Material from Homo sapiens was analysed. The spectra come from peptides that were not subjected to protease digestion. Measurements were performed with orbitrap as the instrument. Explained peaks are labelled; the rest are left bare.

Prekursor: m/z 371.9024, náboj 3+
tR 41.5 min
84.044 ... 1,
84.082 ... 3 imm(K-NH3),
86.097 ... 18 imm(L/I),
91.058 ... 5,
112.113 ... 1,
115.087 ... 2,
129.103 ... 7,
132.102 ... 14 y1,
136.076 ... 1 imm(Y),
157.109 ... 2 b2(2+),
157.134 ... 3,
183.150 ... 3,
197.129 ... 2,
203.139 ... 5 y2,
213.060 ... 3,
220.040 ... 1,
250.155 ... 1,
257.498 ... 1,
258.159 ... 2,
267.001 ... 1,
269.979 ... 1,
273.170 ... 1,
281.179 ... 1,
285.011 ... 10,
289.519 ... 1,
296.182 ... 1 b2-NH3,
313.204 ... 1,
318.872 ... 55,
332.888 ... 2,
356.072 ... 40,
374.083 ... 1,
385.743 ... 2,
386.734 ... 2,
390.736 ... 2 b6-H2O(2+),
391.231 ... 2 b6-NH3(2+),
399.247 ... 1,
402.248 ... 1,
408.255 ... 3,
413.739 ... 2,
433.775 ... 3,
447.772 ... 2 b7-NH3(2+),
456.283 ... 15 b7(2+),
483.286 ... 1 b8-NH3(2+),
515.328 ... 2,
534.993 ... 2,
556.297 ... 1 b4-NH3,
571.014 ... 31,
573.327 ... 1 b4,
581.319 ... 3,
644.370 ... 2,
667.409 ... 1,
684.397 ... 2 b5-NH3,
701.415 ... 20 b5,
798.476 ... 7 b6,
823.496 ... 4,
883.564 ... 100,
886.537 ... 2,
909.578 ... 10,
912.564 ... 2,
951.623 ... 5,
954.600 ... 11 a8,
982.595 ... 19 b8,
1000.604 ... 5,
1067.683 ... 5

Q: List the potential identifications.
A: RRPYKPIAL (confidence 99%)